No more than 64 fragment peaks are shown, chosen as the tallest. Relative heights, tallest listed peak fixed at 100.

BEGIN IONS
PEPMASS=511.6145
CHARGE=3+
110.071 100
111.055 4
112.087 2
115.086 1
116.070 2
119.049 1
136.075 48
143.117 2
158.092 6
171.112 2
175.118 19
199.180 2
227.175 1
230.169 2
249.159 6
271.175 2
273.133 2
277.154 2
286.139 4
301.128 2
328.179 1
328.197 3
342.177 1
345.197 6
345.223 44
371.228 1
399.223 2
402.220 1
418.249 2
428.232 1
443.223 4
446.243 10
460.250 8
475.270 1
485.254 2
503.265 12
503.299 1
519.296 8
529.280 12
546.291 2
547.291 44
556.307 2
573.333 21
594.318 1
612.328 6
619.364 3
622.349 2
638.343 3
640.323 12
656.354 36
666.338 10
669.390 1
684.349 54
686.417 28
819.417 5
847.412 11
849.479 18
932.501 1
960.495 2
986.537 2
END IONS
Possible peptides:
#1 [TMT6plex]-DTTHYLLDGLR | 99%
Calculated monoisotopic mass: 1531.8197 Da | Bond coverage: 9 of 10 | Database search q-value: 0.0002 | Residues whose order the peaks leave open: G9-L10
Assignments: H immonium (110.071) | R-NH3 immonium (112.087) | Y immonium (136.075) | internal GL-CO (143.117) | y1-NH3+ (158.092) | internal GL (171.112) | y1+ (175.118) | internal LL-CO (199.180) | internal LL (227.175) | tag ion (230.169) | internal YL-CO (249.159) | y2-NH3+ (271.175) | internal HY-CO (273.133) | internal YL (277.154) | internal LDG (286.139) | internal HY (301.128) | y3-NH3+ (328.197) | b1+ (345.197) | y3+ (345.223) | internal LLDG (399.223) | a2+ (418.249) | b2-H2O+ (428.232) | y4-NH3+ (443.223) | b2+ (446.243) | y4+ (460.250) | y8-NH3++ (485.254) | a3+ (519.296) | b3-H2O+ (529.280) | b3+ (547.291) | y5-NH3+ (556.307) | y5+ (573.333) | a4+ (656.354) | b4-H2O+ (666.338) | y6-NH3+ (669.390) | b4+ (684.349) | y6+ (686.417) | a5+ (819.417) | b5+ (847.412) | y7+ (849.479) | a6+ (932.501) | b6+ (960.495) | y8+ (986.537)

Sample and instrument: The sample under study is from Nematostella vectensis. Conditions of this sample: material: decellularized mesoglea (extracellular matrix). Protease used: trypsin. The mass spectrometer used for acquisition was Q Exactive.